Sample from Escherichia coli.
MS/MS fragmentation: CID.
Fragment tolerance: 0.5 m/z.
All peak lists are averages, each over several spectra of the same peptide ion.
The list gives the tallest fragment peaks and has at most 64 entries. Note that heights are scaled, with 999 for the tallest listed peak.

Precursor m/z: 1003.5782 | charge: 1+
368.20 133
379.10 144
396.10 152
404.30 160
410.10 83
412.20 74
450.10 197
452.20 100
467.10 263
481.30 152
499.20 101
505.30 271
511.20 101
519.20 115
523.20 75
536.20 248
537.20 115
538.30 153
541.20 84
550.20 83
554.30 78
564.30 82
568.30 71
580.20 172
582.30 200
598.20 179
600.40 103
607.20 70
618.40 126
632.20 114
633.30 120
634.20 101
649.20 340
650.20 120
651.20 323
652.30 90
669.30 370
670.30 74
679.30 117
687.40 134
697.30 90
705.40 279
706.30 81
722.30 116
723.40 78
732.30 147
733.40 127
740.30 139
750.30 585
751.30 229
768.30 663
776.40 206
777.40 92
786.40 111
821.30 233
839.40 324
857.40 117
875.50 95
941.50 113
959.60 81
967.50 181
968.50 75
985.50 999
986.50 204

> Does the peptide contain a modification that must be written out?
None to report.

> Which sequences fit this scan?
1. GAVASLTSVAK (99%)

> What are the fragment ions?
b5-18 368.20, y4 404.30, b6-18 481.30, b6 499.20, y5 505.30, b7-18 582.30, b7 or y6-18 600.40, y6 618.40, b8-18 669.30, b8-18 M+1 670.30, b8 or y7-18 687.40, y7 705.40, y7 M+1 706.30, b9-18 768.30, y8 776.40, y8 M+1 777.40, b9 786.40, b10-18 839.40, b10 857.40, y9 875.50, precursor-18 985.50

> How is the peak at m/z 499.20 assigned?
m/z 499.20 is due to b6, that is, the first 6 residues (GAVASL), charge 1+.